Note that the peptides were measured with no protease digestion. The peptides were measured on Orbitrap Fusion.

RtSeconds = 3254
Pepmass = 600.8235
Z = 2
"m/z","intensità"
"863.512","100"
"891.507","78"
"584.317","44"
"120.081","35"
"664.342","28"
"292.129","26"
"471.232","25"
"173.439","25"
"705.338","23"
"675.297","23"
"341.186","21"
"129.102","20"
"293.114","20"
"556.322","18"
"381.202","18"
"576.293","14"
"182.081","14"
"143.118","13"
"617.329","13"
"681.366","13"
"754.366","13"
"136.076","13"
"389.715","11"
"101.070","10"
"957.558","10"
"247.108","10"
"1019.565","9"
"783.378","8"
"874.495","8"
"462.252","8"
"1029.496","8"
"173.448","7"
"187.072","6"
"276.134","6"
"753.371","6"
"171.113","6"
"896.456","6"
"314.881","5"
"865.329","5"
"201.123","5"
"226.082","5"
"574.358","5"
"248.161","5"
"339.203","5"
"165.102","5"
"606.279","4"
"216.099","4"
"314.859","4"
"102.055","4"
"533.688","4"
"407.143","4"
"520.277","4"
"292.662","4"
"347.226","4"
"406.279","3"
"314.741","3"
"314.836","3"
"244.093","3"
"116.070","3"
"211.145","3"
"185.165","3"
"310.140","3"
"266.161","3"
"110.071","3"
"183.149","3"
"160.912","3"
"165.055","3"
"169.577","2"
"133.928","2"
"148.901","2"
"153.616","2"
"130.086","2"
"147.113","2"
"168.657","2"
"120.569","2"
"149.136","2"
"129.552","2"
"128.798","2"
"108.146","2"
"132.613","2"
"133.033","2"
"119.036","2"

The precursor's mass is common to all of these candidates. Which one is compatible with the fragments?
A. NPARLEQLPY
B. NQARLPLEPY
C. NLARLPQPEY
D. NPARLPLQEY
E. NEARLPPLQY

NEARLPPLQY, candidate E. Matched b and y fragment ions: 5 for A, 2 for B, 2 for C, 2 for D and 14 for E.

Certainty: very strong
Explained peaks: immonium Q at 101.070; immonium E at 102.055; immonium Y at 136.076; y1 at 182.081; int(LP-CO) at 183.149; int(LP) at 211.145; a2 at 216.099; b2-H2O at 226.082; b2 at 244.093; y2-H2O at 292.129; b5^2 at 292.662; y2-NH3 at 293.114; y2 at 310.140; int(PLQ) at 339.203; b6^2 at 341.186; b7-NH3^2 at 381.202; b7^2 at 389.715; b4 at 471.232; y4 at 520.277; a5 at 556.322; b5 at 584.317; y5 at 617.329; b6-NH3 at 664.342; b6 at 681.366; a8 at 863.512; b8 at 891.507; y8 at 957.558; b9 at 1019.565